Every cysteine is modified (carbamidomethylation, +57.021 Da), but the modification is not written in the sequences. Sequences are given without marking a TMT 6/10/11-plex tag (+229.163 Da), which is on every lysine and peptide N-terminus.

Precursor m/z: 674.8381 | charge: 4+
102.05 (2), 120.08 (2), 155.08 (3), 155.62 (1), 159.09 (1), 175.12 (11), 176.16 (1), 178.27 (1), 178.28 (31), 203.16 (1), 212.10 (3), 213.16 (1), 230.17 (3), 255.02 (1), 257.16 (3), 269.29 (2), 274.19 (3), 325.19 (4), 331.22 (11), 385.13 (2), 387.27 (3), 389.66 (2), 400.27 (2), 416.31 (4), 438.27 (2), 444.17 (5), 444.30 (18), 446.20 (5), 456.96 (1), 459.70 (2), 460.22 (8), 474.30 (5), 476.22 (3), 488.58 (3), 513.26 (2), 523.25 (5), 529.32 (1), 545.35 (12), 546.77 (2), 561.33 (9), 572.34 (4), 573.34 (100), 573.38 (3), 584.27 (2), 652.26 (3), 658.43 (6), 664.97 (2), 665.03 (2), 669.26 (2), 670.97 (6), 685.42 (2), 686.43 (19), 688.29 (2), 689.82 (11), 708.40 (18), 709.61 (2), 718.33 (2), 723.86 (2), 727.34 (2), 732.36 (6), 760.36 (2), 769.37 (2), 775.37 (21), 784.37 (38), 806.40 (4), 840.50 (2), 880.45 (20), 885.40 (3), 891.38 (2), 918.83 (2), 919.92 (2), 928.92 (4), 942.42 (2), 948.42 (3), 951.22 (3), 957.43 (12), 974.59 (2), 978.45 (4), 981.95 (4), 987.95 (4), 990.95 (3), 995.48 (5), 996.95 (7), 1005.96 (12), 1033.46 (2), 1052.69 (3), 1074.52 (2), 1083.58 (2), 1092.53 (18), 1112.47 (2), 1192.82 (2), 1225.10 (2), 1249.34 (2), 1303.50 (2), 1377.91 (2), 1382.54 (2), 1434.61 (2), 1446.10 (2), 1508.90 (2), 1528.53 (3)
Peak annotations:
175.12	y1
274.19	y2
387.27	y3
474.30	y4
561.33	y5
708.40	y6
880.45	y8
995.48	y9
1092.53	y10
546.77	y10(2+)
885.40	y16(2+)
928.92	y17(2+)
957.43	y18(2+)
1005.96	y19(2+)
331.22	b1
444.30	b2
573.34	b3
686.43	b4
840.50	b6
257.16	y2-NH3
806.40	y7-NH3
978.45	y9-NH3
1074.52	y10-H2O
919.92	y17-H2O(2+)
948.42	y18-H2O(2+)
996.95	y19-H2O(2+)
416.31	a2
545.35	a3
658.43	a4
155.08	int PG
212.10	int PN
213.16	int LV
325.19	int PNI
385.13	int PDGD
438.27	int PNII
102.05	E immonium
120.08	F immonium
230.17	cleaved tag
Ranking:
1. TLEIPGSSDPNIIPDGDFSSLVR and a calcium ion in place of two protons (+37.947 Da), position not fixed by the fragments | 0.90

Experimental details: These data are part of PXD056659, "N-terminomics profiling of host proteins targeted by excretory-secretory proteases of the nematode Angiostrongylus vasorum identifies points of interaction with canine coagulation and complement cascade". Species listed for the study: Canis lupus familiaris and Angiostrongylus vasorum. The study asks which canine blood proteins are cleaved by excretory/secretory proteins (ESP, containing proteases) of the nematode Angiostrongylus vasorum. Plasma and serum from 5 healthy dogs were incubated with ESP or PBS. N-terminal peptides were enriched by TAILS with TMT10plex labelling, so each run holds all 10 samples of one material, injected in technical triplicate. Recorded for this sample: material: plasma (citrate); health: healthy; tmt channels: Angiostrongylus vasorum ESP-treated and PBS control, 5 dogs each; extract: post-polymer N-terminal peptides (TAILS). For digestion, trypsin was used. Instrument: Orbitrap Fusion Lumos, HCD.